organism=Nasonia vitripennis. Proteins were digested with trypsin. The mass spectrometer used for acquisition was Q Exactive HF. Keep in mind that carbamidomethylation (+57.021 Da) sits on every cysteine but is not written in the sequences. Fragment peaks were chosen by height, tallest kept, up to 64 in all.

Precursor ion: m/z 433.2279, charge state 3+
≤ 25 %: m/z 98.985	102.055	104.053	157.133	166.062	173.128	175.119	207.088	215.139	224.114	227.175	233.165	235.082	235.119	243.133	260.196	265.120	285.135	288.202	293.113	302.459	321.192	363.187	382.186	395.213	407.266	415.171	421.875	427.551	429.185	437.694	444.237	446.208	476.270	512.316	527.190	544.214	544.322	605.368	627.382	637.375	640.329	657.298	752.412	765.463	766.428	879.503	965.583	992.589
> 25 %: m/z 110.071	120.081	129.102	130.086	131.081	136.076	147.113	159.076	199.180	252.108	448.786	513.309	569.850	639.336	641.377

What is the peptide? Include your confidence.
1. NHYELPHFIK: very strong, 99%

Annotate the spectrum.
129.10 y1-H2O
120.08 imm. F
147.11 y1
130.09 y1-NH3
136.08 imm. Y
110.07 imm. H
252.11 b2
641.38 y5
235.08 b2-NH3
544.21 b4
260.20 y2
446.21 b7++
544.32 y4
321.19 y5++
407.27 y3
657.30 b5
437.69 b7-NH3++
415.17 b3
395.21 y9+++
382.19 PHF internal
527.19 b4-NH3
224.11 a2
427.55 p-NH3+++
102.06 imm. E